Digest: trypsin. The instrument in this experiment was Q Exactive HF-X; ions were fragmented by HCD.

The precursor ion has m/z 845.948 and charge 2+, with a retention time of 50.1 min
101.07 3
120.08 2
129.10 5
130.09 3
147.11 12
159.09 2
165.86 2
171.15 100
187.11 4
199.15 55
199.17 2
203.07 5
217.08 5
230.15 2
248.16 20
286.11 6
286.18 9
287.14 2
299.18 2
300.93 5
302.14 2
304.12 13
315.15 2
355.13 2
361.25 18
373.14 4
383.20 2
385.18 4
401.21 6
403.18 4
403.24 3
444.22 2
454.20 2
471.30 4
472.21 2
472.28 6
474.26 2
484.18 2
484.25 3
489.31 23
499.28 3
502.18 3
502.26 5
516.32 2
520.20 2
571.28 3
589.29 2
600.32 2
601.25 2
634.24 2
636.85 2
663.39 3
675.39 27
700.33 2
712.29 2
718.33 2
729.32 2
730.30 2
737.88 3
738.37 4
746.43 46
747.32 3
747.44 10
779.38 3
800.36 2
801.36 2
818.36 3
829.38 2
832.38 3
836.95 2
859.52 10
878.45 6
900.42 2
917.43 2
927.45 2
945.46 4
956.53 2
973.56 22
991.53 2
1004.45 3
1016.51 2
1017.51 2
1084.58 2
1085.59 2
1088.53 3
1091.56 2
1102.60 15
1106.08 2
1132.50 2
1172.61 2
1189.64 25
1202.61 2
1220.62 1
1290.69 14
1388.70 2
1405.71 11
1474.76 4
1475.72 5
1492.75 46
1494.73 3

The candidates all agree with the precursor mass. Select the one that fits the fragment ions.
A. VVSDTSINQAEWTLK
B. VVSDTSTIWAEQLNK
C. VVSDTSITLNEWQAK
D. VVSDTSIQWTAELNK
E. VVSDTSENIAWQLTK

E fits best. Compare the matched b and y ions: 12 for A, 11 for B, 11 for C, 12 for D and 22 for E.

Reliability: 0.99
Labelled peaks: 147.11 is y1; 248.16 is y2; 361.25 is y3; 489.31 is y4; 675.39 is y5; 746.43 is y6; 859.52 is y7; 973.56 is y8; 1102.60 is y9; 1189.64 is y10; 1290.69 is y11; 1405.71 is y12; 1492.75 is y13; 199.15 is b2; 286.18 is b3; 401.21 is b4; 502.26 is b5; 589.29 is b6; 718.33 is b7; 832.38 is b8; 945.46 is b9; 1016.51 is b10; 129.10 is y1-H2O; 130.09 is y1-NH3; 230.15 is y2-H2O; 471.30 is y4-H2O; 472.28 is y4-NH3; 956.53 is y8-NH3; 1172.61 is y10-NH3; 636.85 is y11-H2O^2; 1475.72 is y13-NH3; 737.88 is y13-H2O^2; 738.37 is y13-NH3^2; 383.20 is b4-H2O; 484.25 is b5-H2O; 571.28 is b6-H2O; 700.33 is b7-H2O; 927.45 is b9-H2O; 171.15 is a2; 474.26 is a5; 836.95 is precursor-H2O^2; 187.11 is int(VS); 203.07 is int(SD); 217.08 is int(DT); 286.11 is int(SDT-H2O); 299.18 is int(NIA); 302.14 is int(VSD); 304.12 is int(SDT); 315.15 is int(WQ); 403.18 is int(VSDT); 499.28 is int(IAWQ); 101.07 is imm(Q); 159.09 is imm(W); 1017.51 is b10 isotope